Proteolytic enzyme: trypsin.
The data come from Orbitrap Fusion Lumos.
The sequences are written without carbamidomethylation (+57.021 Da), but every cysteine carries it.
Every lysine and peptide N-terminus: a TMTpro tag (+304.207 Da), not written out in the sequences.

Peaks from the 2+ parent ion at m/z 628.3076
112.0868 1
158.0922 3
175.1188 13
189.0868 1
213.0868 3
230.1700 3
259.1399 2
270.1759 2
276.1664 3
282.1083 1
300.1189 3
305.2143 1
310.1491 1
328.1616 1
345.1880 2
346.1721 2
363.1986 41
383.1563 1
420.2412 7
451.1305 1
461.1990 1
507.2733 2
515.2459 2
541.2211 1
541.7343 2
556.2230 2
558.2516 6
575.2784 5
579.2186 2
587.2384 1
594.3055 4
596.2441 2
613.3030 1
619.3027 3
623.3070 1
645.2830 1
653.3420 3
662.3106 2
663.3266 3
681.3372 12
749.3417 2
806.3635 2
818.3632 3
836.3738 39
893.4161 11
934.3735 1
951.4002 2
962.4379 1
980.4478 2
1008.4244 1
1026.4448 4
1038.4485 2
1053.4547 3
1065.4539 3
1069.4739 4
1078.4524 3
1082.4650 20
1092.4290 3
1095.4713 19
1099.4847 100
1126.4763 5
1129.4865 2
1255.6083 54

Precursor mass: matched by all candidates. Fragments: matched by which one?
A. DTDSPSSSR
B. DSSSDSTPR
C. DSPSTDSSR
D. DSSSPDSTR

Candidate D.

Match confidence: confident
Fragment matches:
m/z 175.1188: y1
m/z 276.1664: y2
m/z 363.1986: y3
m/z 575.2784: y5
m/z 662.3106: y6
m/z 749.3417: y7
m/z 836.3738: y8
m/z 420.2412: b1
m/z 507.2733: b2
m/z 594.3055: b3
m/z 681.3372: b4
m/z 893.4161: b6
m/z 980.4478: b7
m/z 158.0922: y1-NH3
m/z 259.1399: y2-NH3
m/z 345.1880: y3-H2O
m/z 346.1721: y3-NH3
m/z 461.1990: y4-NH3
m/z 558.2516: y5-NH3
m/z 645.2830: y6-NH3
m/z 818.3632: y8-H2O
m/z 663.3266: b4-H2O
m/z 962.4379: b7-H2O
m/z 653.3420: a4
m/z 619.3027: parent-H2O++
m/z 1255.6083: parent
m/z 282.1083: int. SPD-H2O
m/z 300.1189: int. SPD
m/z 112.0868: imm(R-NH3)
m/z 305.2143: intact tag